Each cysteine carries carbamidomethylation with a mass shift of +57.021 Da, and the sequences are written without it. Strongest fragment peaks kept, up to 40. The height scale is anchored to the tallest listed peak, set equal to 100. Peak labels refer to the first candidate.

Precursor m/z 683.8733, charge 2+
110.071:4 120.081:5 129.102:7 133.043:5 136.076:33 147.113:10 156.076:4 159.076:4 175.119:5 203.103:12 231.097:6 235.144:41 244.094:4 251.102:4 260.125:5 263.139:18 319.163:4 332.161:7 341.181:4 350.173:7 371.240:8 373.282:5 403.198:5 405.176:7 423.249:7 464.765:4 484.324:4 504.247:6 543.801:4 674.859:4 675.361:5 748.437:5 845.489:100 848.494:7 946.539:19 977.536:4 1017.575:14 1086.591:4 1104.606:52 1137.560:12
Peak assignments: y7 (845.49), y10 (1104.61), a2 (235.14), immonium Y (136.08), y8 (946.54), b2 (263.14), y9 (1017.58), y3 (371.24), y7++ (423.25), b3-H2O (332.16), b3 (350.17), b5-H2O (504.25), b4-H2O (403.20), y1 (175.12), y6 (748.44), SAT internal (260.13), precursor-NH3++ (675.36), precursor-H2O++ (674.86), y10-H2O (1086.59), SA internal (159.08), y10-H2O++ (543.80), YS internal (251.10), y4 (484.32), y8-H2O++ (464.77)
Peptide matches:
1. VYSATPTYLPVR 99%
PTMs: none | Chemical formula: C64H99N15O18 | Explained intensity: 78% | Backbone bonds with an ion: 8 of 11 | Precursor neutral mass: 1365.732 Da | Stretches of unproven order: V1-Y2, T7-Y8, P10-V11
Probable second peptide in the scan: TECENDFVLIK (2+, m/z 684.34): y1 (147.11), b2 (231.10), y3 (373.28), y7 (848.49), y8 (977.54), y9 (1137.56)

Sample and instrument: Source organism: Scophthalmus maximus. Recorded for this sample: material: liver lipid droplets; time: 48 hours post-injection; treatment: PBS injection (control). Cleaved with trypsin. Precursors were fragmented using HCD; instrument: Q Exactive HF.